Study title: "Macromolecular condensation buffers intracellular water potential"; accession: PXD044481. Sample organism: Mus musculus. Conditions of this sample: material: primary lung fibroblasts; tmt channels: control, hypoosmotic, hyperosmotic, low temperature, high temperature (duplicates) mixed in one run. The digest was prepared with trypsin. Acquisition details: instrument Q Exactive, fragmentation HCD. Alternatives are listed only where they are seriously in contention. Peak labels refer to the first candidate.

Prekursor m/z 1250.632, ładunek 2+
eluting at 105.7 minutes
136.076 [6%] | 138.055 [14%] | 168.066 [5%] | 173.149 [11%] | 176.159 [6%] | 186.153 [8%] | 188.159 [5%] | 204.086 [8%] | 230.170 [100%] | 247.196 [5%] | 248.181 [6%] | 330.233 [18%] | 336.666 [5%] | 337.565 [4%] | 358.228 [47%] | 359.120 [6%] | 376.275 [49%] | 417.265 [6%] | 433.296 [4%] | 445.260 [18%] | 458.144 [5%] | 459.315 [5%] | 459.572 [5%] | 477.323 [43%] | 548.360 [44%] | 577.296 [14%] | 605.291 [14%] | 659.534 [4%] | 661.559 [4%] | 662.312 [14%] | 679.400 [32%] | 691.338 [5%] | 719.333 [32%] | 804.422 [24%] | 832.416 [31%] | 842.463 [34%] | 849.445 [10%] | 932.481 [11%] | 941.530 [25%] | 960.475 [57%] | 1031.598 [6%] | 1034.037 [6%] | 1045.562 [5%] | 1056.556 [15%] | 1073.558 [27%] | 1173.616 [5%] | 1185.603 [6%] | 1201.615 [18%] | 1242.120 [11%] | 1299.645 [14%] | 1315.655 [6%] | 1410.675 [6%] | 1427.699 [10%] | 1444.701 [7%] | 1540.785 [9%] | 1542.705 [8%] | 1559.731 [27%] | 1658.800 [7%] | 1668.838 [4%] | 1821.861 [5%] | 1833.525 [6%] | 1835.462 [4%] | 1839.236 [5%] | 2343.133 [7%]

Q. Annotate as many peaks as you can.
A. 376.275: y1 | 477.323: y2 | 548.360: y3 | 679.400: y4 | 842.463: y5 | 941.530: y6 | 1056.556: y7 | 1185.603: y8 | 1299.645: y9 | 1427.699: y10 | 1540.785: y11 | 1668.838: y12 | 358.228: b1 | 445.260: b2 | 605.291: b3 | 662.312: b4 | 719.333: b5 | 832.416: b6 | 960.475: b7 | 1073.558: b8 | 1201.615: b9 | 1315.655: b10 | 1444.701: b11 | 1559.731: b12 | 1658.800: b13 | 1821.861: b14 | 459.315: y2-H2O | 1410.675: y10-NH3 | 1542.705: b12-NH3 | 330.233: a1 | 417.265: a2 | 577.296: a3 | 691.338: a5 | 804.422: a6 | 932.481: a7 | 1045.562: a8 | 1173.616: a9 | 1242.120: precursor-NH3²⁺ | 359.120: int(NED) | 136.076: immonium Y | 230.170: intact tag

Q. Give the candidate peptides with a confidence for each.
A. [TMT6plex]-QSC[Carbamidomethyl]GGLQLQNEDVYMATK[TMT6plex] [0.99]

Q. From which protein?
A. Mitochondrial 10-formyltetrahydrofolate dehydrogenase (Aldh1l2, Q8K009), residues 387 to 404.

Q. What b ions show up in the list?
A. b1, b2, b3, b4, b5, b6, b7, b8, b9, b10, b11, b12, b13 and b14.